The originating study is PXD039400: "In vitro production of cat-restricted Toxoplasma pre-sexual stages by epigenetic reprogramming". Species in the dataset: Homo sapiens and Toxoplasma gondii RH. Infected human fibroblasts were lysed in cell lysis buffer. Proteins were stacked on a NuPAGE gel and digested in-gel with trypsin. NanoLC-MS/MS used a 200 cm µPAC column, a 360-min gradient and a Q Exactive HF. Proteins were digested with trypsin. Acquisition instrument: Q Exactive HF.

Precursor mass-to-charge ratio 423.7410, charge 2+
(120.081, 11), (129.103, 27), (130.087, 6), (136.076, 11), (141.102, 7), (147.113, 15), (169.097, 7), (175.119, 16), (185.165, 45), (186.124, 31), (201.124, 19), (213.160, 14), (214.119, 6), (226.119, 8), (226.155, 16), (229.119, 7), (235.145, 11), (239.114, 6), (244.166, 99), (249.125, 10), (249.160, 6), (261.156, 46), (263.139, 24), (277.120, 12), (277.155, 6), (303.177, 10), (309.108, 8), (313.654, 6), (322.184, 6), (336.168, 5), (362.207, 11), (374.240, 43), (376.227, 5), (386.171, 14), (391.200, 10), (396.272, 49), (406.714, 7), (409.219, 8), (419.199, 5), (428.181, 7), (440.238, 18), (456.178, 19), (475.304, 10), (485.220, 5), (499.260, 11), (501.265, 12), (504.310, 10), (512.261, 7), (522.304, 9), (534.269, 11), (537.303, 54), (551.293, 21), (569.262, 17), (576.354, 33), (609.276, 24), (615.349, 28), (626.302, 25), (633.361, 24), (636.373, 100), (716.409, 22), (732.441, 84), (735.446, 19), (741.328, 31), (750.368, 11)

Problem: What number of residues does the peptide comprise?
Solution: Residues: 7.

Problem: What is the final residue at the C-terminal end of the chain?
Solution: It is lysine (K).

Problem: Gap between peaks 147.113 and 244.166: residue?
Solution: Gap: 97.053 | Match: proline (P) | Residue mass: 97.053

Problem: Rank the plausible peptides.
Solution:
  NVEFIPK | 99%

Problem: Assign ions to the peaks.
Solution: 147.113: y1, 244.166: y2, 633.361: y5, 214.119: b2, 129.103: y1-H2O, 130.087: y1-NH3, 226.155: y2-H2O, 615.349: y5-H2O, 186.124: a2, 120.081: imm(F)
Another precursor seems to contribute: KAYMDIDIDGEHAGR (4+), giving 175.119: y1, 303.177: y3, 440.238: y4, 626.302: y6, 741.328: y7